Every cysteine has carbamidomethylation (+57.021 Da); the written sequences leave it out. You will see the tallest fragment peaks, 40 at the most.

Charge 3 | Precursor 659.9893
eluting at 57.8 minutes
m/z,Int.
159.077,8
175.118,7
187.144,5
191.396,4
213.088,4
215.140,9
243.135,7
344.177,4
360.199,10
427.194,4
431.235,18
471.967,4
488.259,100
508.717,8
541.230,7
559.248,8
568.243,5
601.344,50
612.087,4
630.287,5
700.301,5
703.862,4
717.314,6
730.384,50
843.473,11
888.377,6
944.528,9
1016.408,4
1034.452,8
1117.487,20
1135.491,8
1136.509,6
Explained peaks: y5+ = 488.259 | y7+ = 730.384 | y6+ = 601.344 | b13-H2O+ = 1117.487 | y4+ = 431.235 | y8+ = 843.473 | y3+ = 360.199 | y9+ = 944.528 | internal TL = 215.140 | b2+ = 159.077 | b7+ = 559.248 | b12+ = 1034.452 | b13+ = 1135.491 | internal LE = 243.135 | b7-H2O+ = 541.230 | y1+ = 175.118 | b9+ = 717.314 | b11-NH3+ = 888.377 | internal TL-CO = 187.144 | b9-NH3+ = 700.301 | b8+ = 630.287 | b6-H2O+ = 427.194
Possible sequences:
1) TGAGSANASSTETLELGANAR | 99%
Formula: C78H132N26O34
Matched intensity: 88%
Cleavages seen: 12 of 20
Protein: Dehydrogenase/reductase SDR family member 1 (BV898_04133, A0A1W0X3E0)
Protein positions: 435-455
Species: Hypsibius exemplaris
Measured neutral mass: 1976.946 Da

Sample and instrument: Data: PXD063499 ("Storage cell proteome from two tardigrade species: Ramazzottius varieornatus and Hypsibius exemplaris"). The study's record names Ramazzottius varieornatus and Hypsibius exemplaris. Proteolytic enzyme: trypsin. Measured on Orbitrap Exploris 480 (HCD).